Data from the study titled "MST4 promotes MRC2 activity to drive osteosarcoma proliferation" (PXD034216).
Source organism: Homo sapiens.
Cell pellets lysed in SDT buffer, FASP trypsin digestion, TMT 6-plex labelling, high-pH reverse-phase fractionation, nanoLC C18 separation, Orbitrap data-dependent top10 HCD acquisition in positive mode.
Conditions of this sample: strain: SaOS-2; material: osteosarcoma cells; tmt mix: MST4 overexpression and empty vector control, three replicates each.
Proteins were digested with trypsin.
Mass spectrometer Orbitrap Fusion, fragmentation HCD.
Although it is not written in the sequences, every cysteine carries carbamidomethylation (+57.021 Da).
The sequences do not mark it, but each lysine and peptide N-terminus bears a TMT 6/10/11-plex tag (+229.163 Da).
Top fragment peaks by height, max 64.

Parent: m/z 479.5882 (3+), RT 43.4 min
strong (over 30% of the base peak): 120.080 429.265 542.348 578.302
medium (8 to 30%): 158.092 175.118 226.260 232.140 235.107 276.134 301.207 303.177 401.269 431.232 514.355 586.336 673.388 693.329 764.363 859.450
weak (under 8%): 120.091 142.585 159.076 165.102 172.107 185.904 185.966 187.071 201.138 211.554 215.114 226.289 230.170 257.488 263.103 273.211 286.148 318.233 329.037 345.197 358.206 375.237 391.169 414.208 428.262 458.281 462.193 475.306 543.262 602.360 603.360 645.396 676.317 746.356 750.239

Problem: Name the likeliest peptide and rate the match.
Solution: AQLMADFQAGR, firm, 99%

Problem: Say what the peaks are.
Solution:
- 175.118: y1
- 232.140: y2
- 303.177: y3
- 431.232: y4
- 578.302: y5
- 693.329: y6
- 764.363: y7
- 301.207: b1
- 429.265: b2
- 542.348: b3
- 673.388: b4
- 859.450: b6
- 158.092: y1-NH3
- 215.114: y2-NH3
- 286.148: y3-NH3
- 414.208: y4-NH3
- 746.356: y7-H2O
- 273.211: a1
- 401.269: a2
- 514.355: a3
- 645.396: a4
- 159.076: internal AD-CO
- 187.071: internal AD
- 235.107: internal DF-CO
- 263.103: internal DF
- 276.134: internal FQ
- 120.080: Imm-F
- 230.170: intact tag

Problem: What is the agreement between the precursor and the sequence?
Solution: Since the calculated m/z is 479.5888, the error works out to -1.2 ppm.

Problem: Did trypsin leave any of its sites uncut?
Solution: No, none.